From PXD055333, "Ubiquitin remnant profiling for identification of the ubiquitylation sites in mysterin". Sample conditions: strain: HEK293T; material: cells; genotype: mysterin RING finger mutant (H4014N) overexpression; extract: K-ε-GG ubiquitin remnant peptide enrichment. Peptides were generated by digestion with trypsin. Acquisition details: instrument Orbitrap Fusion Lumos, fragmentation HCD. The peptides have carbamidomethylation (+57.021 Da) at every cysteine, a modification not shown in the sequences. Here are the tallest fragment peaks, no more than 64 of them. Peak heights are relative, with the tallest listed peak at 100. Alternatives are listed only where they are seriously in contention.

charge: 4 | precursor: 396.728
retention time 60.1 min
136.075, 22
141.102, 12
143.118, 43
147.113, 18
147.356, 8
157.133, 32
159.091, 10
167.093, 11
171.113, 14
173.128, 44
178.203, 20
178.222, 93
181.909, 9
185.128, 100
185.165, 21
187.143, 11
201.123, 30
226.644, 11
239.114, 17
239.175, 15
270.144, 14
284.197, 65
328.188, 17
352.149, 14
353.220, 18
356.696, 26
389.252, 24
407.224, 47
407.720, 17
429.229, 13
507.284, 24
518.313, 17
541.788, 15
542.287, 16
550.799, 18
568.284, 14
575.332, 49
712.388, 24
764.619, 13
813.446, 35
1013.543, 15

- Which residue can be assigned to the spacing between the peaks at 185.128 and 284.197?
  That is a gap of 99.069, so it matches valine (V) (residue mass 99.068).

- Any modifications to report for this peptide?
  Yes, report a diglycine remnant of ubiquitin on K12.

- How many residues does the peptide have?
  The peptide has 13 residues.

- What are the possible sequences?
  {"LAVLSSSLTHWK[+114.0429]K": 0.98}

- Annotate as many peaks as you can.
  147.11 = y1, 389.25 = y2, 575.33 = y3, 712.39 = y4, 356.70 = y4++, 813.45 = y5, 407.22 = y5++, 1013.54 = y7, 507.28 = y7++, 550.80 = y8++, 185.13 = b2, 284.20 = b3, 541.79 = y8-H2O++, 542.29 = y8-NH3++, 157.13 = a2, 143.12 = internal AV-CO, 171.11 = internal AV, 173.13 = internal LS-CO, 201.12 = internal LS, 239.11 = internal TH, 159.09 = imm. W

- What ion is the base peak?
  m/z 185.128 represents b2, namely the first 2 residues (LA), charge 1+.

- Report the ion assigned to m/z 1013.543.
  The peak at m/z 1013.543 is the ion y7, which here means the last 7 residues (SLTHWKK), charge 1+.